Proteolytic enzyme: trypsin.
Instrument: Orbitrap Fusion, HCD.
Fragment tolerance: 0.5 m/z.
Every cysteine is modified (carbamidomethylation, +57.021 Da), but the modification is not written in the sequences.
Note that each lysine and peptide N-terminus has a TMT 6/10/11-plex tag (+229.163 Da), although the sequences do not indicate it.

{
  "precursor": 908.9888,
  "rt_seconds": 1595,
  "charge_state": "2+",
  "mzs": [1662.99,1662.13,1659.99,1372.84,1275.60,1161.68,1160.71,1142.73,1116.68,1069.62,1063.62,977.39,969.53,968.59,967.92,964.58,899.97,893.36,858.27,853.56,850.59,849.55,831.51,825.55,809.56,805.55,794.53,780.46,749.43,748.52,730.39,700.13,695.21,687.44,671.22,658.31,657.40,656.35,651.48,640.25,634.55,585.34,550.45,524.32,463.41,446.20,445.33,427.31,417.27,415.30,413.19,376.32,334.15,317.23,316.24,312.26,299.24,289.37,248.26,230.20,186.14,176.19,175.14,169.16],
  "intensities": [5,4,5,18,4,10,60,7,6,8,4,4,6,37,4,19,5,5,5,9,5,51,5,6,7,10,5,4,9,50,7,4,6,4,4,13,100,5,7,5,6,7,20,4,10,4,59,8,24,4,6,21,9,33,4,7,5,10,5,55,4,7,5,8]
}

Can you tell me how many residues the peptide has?
Residues: 13.

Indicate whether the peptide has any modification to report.
No reportable modification.

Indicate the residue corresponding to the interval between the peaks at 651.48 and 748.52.
Difference 97.04, in line with proline (P) (residue mass 97.05).

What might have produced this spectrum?
SQPDPVDTPTSSK (confident)

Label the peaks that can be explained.
376.32 is y1; 463.41 is y2; 550.45 is y3; 651.48 is y4; 748.52 is y5; 849.55 is y6; 964.58 is y7; 1063.62 is y8; 1160.71 is y9; 1275.60 is y10; 1372.84 is y11; 317.23 is b1; 445.33 is b2; 657.40 is b4; 853.56 is b6; 968.59 is b7; 1069.62 is b8; 831.51 is y6-H2O; 1142.73 is y9-H2O; 427.31 is b2-H2O; 524.32 is b3-H2O; 640.25 is b4-NH3; 289.37 is a1; 417.27 is a2; 825.55 is a6; 899.97 is precursor-H2O++; 446.20 is b2 13C; 658.31 is b4 13C; 749.43 is y5 13C; 850.59 is y6 13C; 969.53 is b7 13C; 1161.68 is y9 13C